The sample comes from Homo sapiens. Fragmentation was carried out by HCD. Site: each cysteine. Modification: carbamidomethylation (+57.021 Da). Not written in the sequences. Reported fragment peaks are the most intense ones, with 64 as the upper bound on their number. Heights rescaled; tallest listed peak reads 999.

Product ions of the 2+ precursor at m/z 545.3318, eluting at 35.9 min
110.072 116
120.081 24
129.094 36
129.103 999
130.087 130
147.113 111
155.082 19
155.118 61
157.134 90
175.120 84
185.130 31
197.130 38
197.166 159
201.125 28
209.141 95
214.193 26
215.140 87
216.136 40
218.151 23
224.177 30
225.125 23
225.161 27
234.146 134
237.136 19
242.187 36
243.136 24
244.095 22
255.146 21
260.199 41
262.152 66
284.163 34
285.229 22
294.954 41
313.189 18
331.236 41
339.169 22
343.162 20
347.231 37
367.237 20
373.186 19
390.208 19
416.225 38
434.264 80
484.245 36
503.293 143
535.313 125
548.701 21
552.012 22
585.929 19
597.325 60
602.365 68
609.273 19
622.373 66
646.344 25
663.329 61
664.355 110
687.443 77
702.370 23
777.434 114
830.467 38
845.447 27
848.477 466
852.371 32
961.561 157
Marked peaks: 147.113 (y1 +K), 234.146 (y2 +S), 347.231 (y3 +L), 434.264 (y4 +S), 535.313 (y5 +T), 664.355 (y6 +E), 777.434 (y7 +L), 848.477 (y8 +A), 961.561 (y9 +I), 242.187 (b2 +KI), 129.103 (y1-H2O), 130.087 (y1-NH3), 216.136 (y2-H2O), 646.344 (y6-H2O), 830.467 (y8-H2O), 416.225 (y8-NH3++), 224.177 (b2-H2O), 225.161 (b2-NH3), 214.193 (a2), 285.229 (a3)
ID: KIALETSLSK 0.99
Elemental formula: C48H88N12O16 | Matched intensity: 58% | Bond coverage: 9 of 9 | From protein: Intercellular adhesion molecule 3 (ICAM3, P32942) | Residues: 62-71 | Organism: Homo sapiens | Neutral mass: 1088.649 Da | Order taken from the database: none